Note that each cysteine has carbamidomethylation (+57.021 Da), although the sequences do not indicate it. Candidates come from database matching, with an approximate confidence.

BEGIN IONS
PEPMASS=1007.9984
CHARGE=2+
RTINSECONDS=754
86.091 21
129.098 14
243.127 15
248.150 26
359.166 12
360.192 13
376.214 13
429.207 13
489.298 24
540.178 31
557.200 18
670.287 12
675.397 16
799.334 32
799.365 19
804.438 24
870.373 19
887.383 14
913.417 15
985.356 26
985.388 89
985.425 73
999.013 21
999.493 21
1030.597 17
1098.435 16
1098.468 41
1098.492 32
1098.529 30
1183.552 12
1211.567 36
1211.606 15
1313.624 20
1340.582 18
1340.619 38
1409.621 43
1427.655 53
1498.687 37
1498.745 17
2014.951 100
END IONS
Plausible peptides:
- [Gln->pyro-Glu]-QRCELEADLIESVLQTK 0.99
Molecular formula: C85H143N23O31S; Matched intensity: 49%; Backbone bonds with an ion: 11 of 16; Precursor neutral mass: 2013.982 Da; Stretches of unproven order: Q1-E4, Q15-K17
Ions assigned: 376.214 [y3], 489.298 [y4], 540.178 [b4-NH3], 557.200 [b4], 670.287 [b5], 675.397 [y6], 799.334 [b6], 804.438 [y7], 870.373 [b7], 985.388 [b8], 999.013 [precursor-H2O^2], 999.493 [precursor-NH3^2], 1030.597 [y9], 1098.492 [b9], 1211.567 [b10], 1340.619 [b11], 1409.621 [b12-H2O], 1427.655 [b12]

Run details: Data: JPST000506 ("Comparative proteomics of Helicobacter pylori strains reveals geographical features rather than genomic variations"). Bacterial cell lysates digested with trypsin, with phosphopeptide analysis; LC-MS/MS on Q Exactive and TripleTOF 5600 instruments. Experimental condition: organism: Helicobacter pylori. Enzyme: trypsin.